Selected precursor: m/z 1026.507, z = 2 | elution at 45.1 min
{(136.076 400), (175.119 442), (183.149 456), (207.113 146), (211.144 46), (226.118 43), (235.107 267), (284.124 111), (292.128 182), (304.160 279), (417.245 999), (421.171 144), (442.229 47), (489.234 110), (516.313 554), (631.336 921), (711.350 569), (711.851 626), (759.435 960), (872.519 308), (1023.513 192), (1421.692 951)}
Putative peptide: YAGEPIPATEC[Trioxidation]LKDVLER
Match probability: 90%
Mods: trioxidation on C11
Calculated mass: 2050.9881 Da
Precursor neutral mass: 2050.999 Da
Peak assignments: 136.076 is imm(Y), 175.119 is y1, 183.149 is PI-CO internal, 207.113 is a2, 211.144 is PI internal, 235.107 is b2, 284.124 is GEP internal, 292.128 is b3, 304.160 is y2, 417.245 is y3, 421.171 is b4, 516.313 is y4, 631.336 is y5, 711.350 is y12^2, 711.851 is y12^2 M+1, 759.435 is y6, 872.519 is y7, 1023.513 is y8, 1421.692 is y12

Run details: The proteins were cleaved with trypsin. Measured on Q Exactive HF.